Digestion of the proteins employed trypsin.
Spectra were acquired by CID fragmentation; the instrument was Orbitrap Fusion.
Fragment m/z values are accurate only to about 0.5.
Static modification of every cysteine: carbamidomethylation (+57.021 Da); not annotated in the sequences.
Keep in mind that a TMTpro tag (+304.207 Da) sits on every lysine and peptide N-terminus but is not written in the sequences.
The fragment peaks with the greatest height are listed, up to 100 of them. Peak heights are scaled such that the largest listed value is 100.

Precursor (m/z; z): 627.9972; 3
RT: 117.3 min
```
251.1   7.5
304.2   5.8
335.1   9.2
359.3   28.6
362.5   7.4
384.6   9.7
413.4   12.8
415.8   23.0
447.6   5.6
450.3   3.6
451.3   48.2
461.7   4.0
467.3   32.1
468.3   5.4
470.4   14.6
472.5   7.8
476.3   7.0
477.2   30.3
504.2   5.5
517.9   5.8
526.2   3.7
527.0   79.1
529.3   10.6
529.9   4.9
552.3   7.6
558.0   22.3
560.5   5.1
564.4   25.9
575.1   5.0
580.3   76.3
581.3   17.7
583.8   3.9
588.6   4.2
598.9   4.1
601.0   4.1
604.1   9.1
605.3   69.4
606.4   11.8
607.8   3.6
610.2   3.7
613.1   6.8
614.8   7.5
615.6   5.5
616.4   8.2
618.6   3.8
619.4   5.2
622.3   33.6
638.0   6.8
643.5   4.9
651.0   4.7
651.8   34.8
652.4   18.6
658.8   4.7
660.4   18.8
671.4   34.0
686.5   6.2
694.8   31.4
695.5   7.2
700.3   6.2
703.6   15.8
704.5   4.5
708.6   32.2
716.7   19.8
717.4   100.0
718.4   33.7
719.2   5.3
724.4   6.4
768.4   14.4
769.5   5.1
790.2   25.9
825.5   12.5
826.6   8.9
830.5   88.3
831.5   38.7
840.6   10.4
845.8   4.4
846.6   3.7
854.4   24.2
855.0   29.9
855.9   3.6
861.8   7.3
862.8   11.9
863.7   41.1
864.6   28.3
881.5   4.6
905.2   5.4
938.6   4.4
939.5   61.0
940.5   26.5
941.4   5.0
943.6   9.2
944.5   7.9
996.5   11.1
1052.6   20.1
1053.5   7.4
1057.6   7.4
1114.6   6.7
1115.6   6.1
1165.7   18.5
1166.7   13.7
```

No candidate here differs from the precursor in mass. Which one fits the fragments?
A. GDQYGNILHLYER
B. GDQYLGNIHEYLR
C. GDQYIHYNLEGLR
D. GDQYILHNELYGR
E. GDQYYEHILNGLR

Which one? A, GDQYGNILHLYER. Series b and y, matched ions: 26 for A, 22 for B, 12 for C, 10 for D and 11 for E.

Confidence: 0.99
Peak annotations:
304.2	y2
359.3	y5^2
413.4	b5^2
415.8	y6^2
450.3	y3-17
467.3	y3
468.3	y3 isotope
470.4	b6^2
472.5	y7^2
477.2	b2
527.0	b7^2
529.3	y8^2
558.0	y9^2
580.3	y4
581.3	y4 isotope
605.3	b3
606.4	b3 isotope
622.3	p-18^3
651.8	b9^2
700.3	y5-17
703.6	y11^2
708.6	b10^2
717.4	y5
718.4	y5 isotope
768.4	b4
769.5	b4 isotope
790.2	b11^2
825.5	b5
830.5	y6
831.5	y6 isotope
854.4	b12^2
939.5	b6
940.5	b6 isotope
943.6	y7
1052.6	b7
1053.5	b7 isotope
1057.6	y8
1114.6	y9
1165.7	b8
1166.7	b8 isotope